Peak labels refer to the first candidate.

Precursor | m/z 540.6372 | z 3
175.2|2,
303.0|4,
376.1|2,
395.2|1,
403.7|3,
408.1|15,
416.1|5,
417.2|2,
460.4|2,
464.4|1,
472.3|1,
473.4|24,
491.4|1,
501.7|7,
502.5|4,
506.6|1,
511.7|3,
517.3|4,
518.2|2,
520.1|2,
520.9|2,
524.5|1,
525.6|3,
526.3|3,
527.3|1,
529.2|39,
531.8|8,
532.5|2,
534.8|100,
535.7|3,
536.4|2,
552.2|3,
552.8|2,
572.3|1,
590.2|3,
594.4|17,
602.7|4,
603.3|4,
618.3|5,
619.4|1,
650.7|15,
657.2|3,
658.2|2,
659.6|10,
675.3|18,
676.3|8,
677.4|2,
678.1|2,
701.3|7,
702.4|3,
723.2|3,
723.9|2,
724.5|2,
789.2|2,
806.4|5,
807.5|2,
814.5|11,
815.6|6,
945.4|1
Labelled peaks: 534.8 is prec-H2O+++, 473.4 is b7++, 675.3 is y6, 650.7 is b11-H2O++ or b11-NH3++, 408.1 is b6++, 814.5 is b6, 659.6 is b11++, 676.3 is y6 isotope, 501.7 is b8++, 701.3 is b5, 815.6 is b6 isotope, 416.1 is y3, 806.4 is y7, 618.3 is y5, 517.3 is y4, 303.0 is y2, 403.7 is y7++, 702.4 is b5 isotope, 552.2 is b9++, 807.5 is y7 isotope, 518.2 is y4 isotope, 619.4 is y5 isotope
Shortlist: {"[TMT6plex]-TELGALMGTTLQR": "almost certain"}
Modifications: a TMT 6/10/11-plex tag on the N-terminus | Chemical formula: C66[13C]4H123N18[15N]O22S | Monoisotopic mass: 1618.8915 Da | Share of listed intensity explained: 66% | Backbone bonds with an ion: 7 of 12 | Species: Mus musculus

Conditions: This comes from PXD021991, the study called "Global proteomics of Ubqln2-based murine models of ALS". Species listed for the study: Homo sapiens and Mus musculus. Conditions of this sample: material: hippocampus; tmt channels: Ubqln2 knockout and wild type littermates mixed; method: TMT10-plex SPS-MS3, Orbitrap Fusion; fraction: 2. Enzyme used for proteolysis: trypsin. The fragments were produced by CID. MS2 resolution: low (0.5 m/z tolerance).